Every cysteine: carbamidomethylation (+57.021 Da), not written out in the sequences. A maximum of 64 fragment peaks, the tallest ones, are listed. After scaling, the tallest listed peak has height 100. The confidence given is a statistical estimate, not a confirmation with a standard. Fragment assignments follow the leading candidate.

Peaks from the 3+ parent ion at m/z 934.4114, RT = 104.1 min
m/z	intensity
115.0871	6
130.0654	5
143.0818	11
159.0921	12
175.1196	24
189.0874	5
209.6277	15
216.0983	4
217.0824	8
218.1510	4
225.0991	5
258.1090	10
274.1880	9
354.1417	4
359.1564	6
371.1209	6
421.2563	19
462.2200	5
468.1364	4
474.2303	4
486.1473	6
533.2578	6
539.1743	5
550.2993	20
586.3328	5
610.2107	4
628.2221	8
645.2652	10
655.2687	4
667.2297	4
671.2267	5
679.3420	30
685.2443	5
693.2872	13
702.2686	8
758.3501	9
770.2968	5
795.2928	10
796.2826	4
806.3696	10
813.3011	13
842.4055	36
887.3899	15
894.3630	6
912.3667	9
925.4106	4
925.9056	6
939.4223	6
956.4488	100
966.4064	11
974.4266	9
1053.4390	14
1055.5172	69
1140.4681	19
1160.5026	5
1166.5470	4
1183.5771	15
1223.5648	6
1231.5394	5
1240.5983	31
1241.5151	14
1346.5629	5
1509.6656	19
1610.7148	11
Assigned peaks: 175.1196 y1; 274.1880 y2; 421.2563 y3; 550.2993 y4; 679.3420 y5; 842.4055 y6; 956.4488 y7; 1055.5172 y8; 1183.5771 y9; 1240.5983 y10; 939.4223 y7-NH3; 1166.5470 y9-NH3; 1223.5648 y10-NH3; 1509.6656 y13-H2O; 1610.7148 y14-H2O; 1053.4390 b19-NH3^2; 359.1564 a3; 115.0871 internal AA-CO; 143.0818 internal AA; 189.0874 internal DT-CO; 217.0824 internal DT; 258.1090 internal AAD
Candidate: [Carbamyl]-EVDEMIRAADTDGDGQVNYEEFVR
Match confidence: 0.90
Modifications: carbamylation on the N-terminus | Theoretical neutral mass: 2800.2246 Da | Explained intensity: 60% | Protein match: Calmodulin-like protein 3 (CALML3, P27482) | Location: 121-144 | Observed mass: 2800.212 Da | Residues whose order the peaks leave open: E1-D14

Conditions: Sample from Homo sapiens. Recorded for this sample: material: stimulated saliva; extract: LysC and trypsin digest; method: nano-LC C18 reversed phase, Q Exactive HF, top12 DDA HCD. Fragmentation: HCD.